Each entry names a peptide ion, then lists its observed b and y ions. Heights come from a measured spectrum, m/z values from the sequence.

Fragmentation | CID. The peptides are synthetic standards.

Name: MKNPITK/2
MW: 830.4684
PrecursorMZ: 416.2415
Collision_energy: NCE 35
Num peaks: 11
147.113 3 y(1)
248.160 8 y(2)
260.143 20 b(2)
350.721 17 y(6)^2+
361.245 1 y(3)
374.186 14 b(3)
458.297 26 y(4)
572.340 100 y(5)
584.323 5 b(5)
685.370 6 b(6)
700.435 25 y(6)

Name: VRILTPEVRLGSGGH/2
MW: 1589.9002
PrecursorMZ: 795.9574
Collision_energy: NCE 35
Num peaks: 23
256.177 8 b(2)
342.183 4 y(7)^2+
482.345 8 b(4)
504.765 4 y(10)^2+
527.257 12 y(6)
532.832 12 b(9)^2+
555.289 8 y(11)^2+
583.393 23 b(5)
668.373 4 y(13)^2+
680.445 8 b(6)
683.358 12 y(7)
689.912 12 b(13)^2+
718.423 50 b(14)^2+
746.423 8 y(14)^2+
782.427 77 y(8)
809.488 100 b(7)
908.556 8 b(8)
911.469 4 y(9)
1008.522 46 y(10)
1064.657 4 b(9)
1109.570 15 y(11)
1222.654 12 y(12)
1335.738 23 y(13)

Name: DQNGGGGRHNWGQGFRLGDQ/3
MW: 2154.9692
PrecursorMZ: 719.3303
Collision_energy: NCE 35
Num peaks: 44
244.093 7 b(2)
262.103 1 y(2)
358.136 3 b(3)
368.193 1 y(6)^2+
371.665 1 b(8)^2+
415.157 3 b(4)
432.209 2 y(4)
440.194 3 b(9)^2+
460.733 2 y(8)^2+
472.179 2 b(5)
489.244 5 y(9)^2+
497.216 11 b(10)^2+
529.200 1 b(6)
582.283 5 y(10)^2+
586.222 3 b(7)
588.310 6 y(5)
590.256 20 b(11)^2+
618.766 9 b(12)^2+
639.305 30 y(11)^2+
682.796 26 b(13)^2+
707.834 46 y(12)^2+
711.306 11 b(14)^2+
735.378 5 y(6)
742.323 4 b(8)
784.841 3 b(15)^2+
785.885 5 y(13)^2+
792.400 14 y(7)
814.395 9 y(14)^2+
842.906 14 y(15)^2+
862.891 10 b(16)^2+
871.417 26 y(16)^2+
879.382 7 b(9)
899.928 51 y(17)^2+
919.433 4 b(17)^2+
920.458 9 y(8)
947.944 7 b(18)^2+
956.949 100 y(18)^2+
977.480 20 y(9)
993.424 3 b(10)
1005.457 32 b(19)^2+
1020.978 2 y(19)^2+
1163.559 6 y(10)
1179.504 1 b(11)
1277.602 2 y(11)

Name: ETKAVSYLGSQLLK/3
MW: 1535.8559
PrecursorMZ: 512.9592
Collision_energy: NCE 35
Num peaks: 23
147.113 2 y(1)
260.197 7 y(2)
294.689 1 y(5)^2+
323.200 6 y(6)^2+
359.193 1 b(3)
373.281 3 y(3)
379.742 21 y(7)^2+
390.200 5 b(7)^2+
446.742 24 b(8)^2+
461.274 3 y(8)^2+
475.253 5 b(9)^2+
501.340 56 y(4)
504.790 3 y(9)^2+
582.798 2 b(11)^2+
588.372 10 y(5)
589.843 4 y(11)^2+
616.330 2 b(6)
639.340 8 b(12)^2+
645.393 100 y(6)
653.890 2 y(12)^2+
695.882 26 b(13)^2+
758.477 9 y(7)
779.393 12 b(7)

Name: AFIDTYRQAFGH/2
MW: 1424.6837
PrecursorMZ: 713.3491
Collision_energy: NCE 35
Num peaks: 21
213.098 16 y(2)
219.113 7 b(2)
332.197 3 b(3)
360.167 23 y(3)
431.204 11 y(4)
447.224 6 b(4)
490.241 33 y(8)^2+
548.271 31 b(5)
559.262 5 y(5)
604.296 75 y(10)^2+
635.814 2 b(11)^2+
677.831 18 y(11)^2+
867.436 22 b(7)
878.427 29 y(7)
979.474 36 y(8)
995.495 21 b(8)
1066.532 66 b(9)
1094.501 47 y(9)
1207.585 14 y(10)
1213.600 91 b(10)
1270.621 100 b(11)

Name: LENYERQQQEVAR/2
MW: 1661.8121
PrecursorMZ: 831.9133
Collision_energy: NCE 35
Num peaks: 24
246.156 3 y(2)
345.224 17 y(3)
357.177 5 b(3)
467.225 2 b(7)^2+
474.267 10 y(4)
507.776 40 y(8)^2+
520.240 4 b(4)
531.254 3 b(8)^2+
595.283 4 b(9)^2+
602.326 11 y(5)
649.283 2 b(5)
653.829 12 y(10)^2+
659.805 7 b(10)^2+
710.850 100 y(11)^2+
730.384 12 y(6)
744.857 2 b(12)^2+
805.384 23 b(6)
858.443 32 y(7)
933.442 8 b(7)
1061.501 12 b(8)
1189.560 8 b(9)
1318.602 31 b(10)
1417.671 8 b(11)
1488.708 25 b(12)

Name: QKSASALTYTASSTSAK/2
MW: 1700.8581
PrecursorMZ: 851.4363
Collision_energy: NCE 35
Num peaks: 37
257.161 1 b(2)
305.182 4 y(3)
344.193 4 b(3)
406.230 3 y(4)
415.230 2 b(4)
475.751 2 b(9)^2+
493.262 12 y(5)
502.262 2 b(5)
561.793 2 b(11)^2+
573.299 6 b(6)
580.294 23 y(6)
644.325 2 y(13)^2+
648.825 2 b(13)^2+
651.331 30 y(7)
679.844 2 y(14)^2+
686.383 10 b(7)
699.349 1 b(14)^2+
723.360 3 y(15)^2+
742.865 4 b(15)^2+
752.378 61 y(8)
778.384 10 b(16)^2+
787.431 36 b(8)
915.442 69 y(9)
950.494 12 b(9)
1016.490 100 y(10)
1051.542 6 b(10)
1122.579 6 b(11)
1129.573 63 y(11)
1200.611 33 y(12)
1209.611 3 b(12)
1287.643 27 y(13)
1296.643 1 b(13)
1358.680 17 y(14)
1397.691 1 b(14)
1445.712 54 y(15)
1484.723 1 b(15)
1555.760 2 b(16)

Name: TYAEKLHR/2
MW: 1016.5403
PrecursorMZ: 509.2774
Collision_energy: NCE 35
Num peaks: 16
175.119 27 y(1)
265.118 47 b(2)
277.182 4 y(4)^2+
312.178 22 y(2)
336.155 14 b(3)
377.222 96 y(6)^2+
422.222 3 b(7)^2+
425.262 52 y(3)
458.754 35 y(7)^2+
465.198 22 b(4)
553.357 40 y(4)
593.293 3 b(5)
682.399 35 y(5)
706.377 16 b(6)
753.437 100 y(6)
843.436 26 b(7)

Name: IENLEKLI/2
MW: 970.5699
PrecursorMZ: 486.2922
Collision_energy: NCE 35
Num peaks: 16
243.134 42 b(2)
245.186 17 y(2)
357.177 15 b(3)
364.203 5 b(6)^2+
365.229 3 y(6)^2+
373.281 16 y(3)
420.745 44 b(7)^2+
429.750 15 y(7)^2+
470.261 15 b(4)
502.324 23 y(4)
599.304 18 b(5)
615.408 15 y(5)
727.398 31 b(6)
729.451 99 y(6)
840.483 100 b(7)
858.493 9 y(7)

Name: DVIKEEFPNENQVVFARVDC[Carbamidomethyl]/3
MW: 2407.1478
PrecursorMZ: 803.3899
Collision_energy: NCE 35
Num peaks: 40
294.075 7 y(2)
328.187 2 b(3)
393.144 4 y(3)
433.713 2 y(7)^2+
456.282 1 b(4)
483.247 1 y(8)^2+
549.245 25 y(4)
585.324 2 b(5)
601.290 5 b(10)^2+
604.298 4 y(10)^2+
620.282 22 y(5)
658.312 5 b(11)^2+
668.819 2 y(11)^2+
714.367 30 b(6)
722.341 40 b(12)^2+
725.841 2 y(12)^2+
767.350 65 y(6)
771.875 100 b(13)^2+
774.367 69 y(13)^2+
821.410 30 b(14)^2+
847.901 34 y(14)^2+
861.435 46 b(7)
866.419 86 y(7)
894.944 18 b(15)^2+
912.423 2 y(15)^2+
930.462 29 b(16)^2+
958.488 2 b(8)
965.487 23 y(8)
976.944 5 y(16)^2+
1008.513 41 b(17)^2+
1040.991 8 y(17)^2+
1058.047 61 b(18)^2+
1072.531 2 b(9)
1093.546 4 y(9)
1097.533 6 y(18)^2+
1115.561 49 b(19)^2+
1201.573 5 b(10)
1207.589 3 y(10)
1315.616 3 b(11)
1542.743 1 b(13)

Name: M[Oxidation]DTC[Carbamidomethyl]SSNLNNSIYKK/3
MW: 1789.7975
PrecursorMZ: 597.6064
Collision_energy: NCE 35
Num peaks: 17
263.070 33 b(2)
364.117 6 b(3)
433.740 6 y(7)^2+
438.271 4 y(3)
490.282 9 y(8)^2+
524.148 2 b(4)
547.304 9 y(9)^2+
551.355 4 y(4)
590.820 15 y(10)^2+
634.336 50 y(11)^2+
638.387 4 y(5)
714.351 69 y(12)^2+
752.430 4 y(6)
764.875 100 y(13)^2+
812.255 2 b(7)
822.853 35 b(14)^2+
866.473 6 y(7)